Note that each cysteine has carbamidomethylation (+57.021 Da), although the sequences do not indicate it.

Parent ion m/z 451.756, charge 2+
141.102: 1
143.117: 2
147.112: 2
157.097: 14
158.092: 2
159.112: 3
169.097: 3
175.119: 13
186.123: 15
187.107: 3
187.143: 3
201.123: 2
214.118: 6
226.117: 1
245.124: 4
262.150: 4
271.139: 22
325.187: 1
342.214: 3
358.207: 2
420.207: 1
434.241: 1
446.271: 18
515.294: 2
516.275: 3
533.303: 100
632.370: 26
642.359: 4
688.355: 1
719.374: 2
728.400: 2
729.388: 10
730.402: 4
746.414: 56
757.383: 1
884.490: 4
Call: GVNVSALSR (secure, 99%)
PTMs: none
Molecular formula: C37H67N13O13
Monoisotopic mass: 901.4981 Da
Share of listed intensity explained: 90%
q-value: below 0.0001
From protein: V-type proton ATPase catalytic subunit A (ATP6V1A, P38606)
Residues: 121-129
Neutral mass: 901.497 Da
Matched peaks: 175.12 [y(1)]; 262.15 [y(2)]; 446.27 [y(4)]; 533.30 [y(5)]; 632.37 [y(6)]; 746.41 [y(7)]; 157.10 [b(2)]; 271.14 [b(3)]; 158.09 [y(1)-NH3]; 245.12 [y(2)-NH3]; 358.21 [y(3)-NH3]; 515.29 [y(5)-H2O]; 516.28 [y(5)-NH3]; 729.39 [y(7)-NH3]; 159.11 [internal-VS-CO]; 169.10 [internal-VS-H2O]; 186.12 [internal-VN-CO]; 187.11 [internal-VS]; 201.12 [internal-LS]; 214.12 [internal-VN]

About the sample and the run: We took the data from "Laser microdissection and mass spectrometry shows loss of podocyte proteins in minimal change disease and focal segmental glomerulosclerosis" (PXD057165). The sample was taken from Homo sapiens. Digestion was done with trypsin. The mass spectrometer used for acquisition was Q Exactive.